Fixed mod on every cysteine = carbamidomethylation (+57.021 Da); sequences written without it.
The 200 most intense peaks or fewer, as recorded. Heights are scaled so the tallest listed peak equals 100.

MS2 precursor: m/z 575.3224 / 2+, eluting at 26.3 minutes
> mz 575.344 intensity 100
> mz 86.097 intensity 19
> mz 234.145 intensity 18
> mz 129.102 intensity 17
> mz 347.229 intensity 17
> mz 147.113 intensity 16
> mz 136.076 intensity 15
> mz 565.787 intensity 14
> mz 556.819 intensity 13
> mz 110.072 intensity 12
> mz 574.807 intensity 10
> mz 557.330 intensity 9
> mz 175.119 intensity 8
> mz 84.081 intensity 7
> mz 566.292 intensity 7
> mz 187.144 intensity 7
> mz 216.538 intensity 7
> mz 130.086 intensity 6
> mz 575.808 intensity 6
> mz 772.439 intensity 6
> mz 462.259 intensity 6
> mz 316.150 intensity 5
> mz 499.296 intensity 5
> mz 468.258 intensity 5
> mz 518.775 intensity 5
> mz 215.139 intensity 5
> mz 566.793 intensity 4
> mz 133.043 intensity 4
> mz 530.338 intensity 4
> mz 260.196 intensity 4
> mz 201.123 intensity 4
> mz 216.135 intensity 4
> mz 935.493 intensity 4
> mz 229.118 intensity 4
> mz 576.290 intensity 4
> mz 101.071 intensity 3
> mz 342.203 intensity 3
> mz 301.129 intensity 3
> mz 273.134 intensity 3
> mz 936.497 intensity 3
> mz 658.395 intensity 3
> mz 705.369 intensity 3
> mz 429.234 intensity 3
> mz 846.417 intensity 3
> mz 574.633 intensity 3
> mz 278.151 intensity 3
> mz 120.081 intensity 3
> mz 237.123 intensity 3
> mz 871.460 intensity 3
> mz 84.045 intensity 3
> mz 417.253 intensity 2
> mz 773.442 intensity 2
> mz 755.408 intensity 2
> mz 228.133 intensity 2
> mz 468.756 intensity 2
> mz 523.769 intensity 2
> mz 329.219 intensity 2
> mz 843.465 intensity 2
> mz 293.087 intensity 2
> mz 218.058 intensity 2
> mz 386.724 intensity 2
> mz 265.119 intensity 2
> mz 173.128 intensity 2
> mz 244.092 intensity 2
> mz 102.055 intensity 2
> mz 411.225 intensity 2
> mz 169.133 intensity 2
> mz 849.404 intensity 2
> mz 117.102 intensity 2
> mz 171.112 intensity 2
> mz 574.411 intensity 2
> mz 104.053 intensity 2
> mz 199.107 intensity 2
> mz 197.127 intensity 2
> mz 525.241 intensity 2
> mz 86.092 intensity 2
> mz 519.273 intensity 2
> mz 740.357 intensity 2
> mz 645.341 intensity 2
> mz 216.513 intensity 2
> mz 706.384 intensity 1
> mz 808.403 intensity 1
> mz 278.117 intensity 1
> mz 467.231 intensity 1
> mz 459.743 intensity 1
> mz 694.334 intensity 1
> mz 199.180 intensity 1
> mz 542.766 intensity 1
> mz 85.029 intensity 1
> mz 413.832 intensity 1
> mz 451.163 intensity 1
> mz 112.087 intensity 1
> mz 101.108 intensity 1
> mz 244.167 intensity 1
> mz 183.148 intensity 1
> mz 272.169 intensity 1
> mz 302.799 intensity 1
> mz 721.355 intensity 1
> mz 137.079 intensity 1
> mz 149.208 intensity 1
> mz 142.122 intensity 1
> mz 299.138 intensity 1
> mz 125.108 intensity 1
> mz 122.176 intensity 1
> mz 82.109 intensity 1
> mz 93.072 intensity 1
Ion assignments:
84.045: immonium Q-NH3
84.081: immonium K-NH3
86.097: immonium L/I
101.071: immonium Q
101.108: immonium K
112.087: immonium R-NH3
129.102: y_1-H2O
130.086: y_1-NH3
136.076: immonium Y
137.079: immonium Y+i
147.113: y_1
187.144: a_2
197.127: b_2-H2O
215.139: b_2
386.724: y_6^2
417.253: y_3
459.743: y_7-NH3^2
468.258: y_7^2
468.756: y_7^2+i
518.775: y_8^2
519.273: y_8^2+i
530.338: y_4
658.395: y_5
755.408: y_6-NH3
772.439: y_6
773.442: y_6+i
935.493: y_7
936.497: y_7+i
Putative peptide: LTYNQLNRK (confident)
Mods: none | Formula: C50H84N16O15 | Calculated mass: 1148.6302 Da | Precursor error: +0.0 ppm | Share of listed intensity explained: 29% | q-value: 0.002 | Source protein: Na(+)/H(+) exchange regulatory cofactor NHE-RF4 (Nherf4, Q99MJ6) | Residues: 211-219 | Protein's organism: Mus musculus | Observed mass: 1148.630 Da

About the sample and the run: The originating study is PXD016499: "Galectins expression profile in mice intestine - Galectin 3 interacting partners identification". Sample origin: Mus musculus. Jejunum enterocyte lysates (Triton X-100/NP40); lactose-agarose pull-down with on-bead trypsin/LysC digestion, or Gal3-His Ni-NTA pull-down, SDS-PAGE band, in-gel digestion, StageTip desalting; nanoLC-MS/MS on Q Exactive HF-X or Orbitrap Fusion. Recorded for this sample: strain: C57BL/6; material: jejunum enterocytes. Proteins were subjected to digestion with trypsin. Precursors were fragmented using HCD.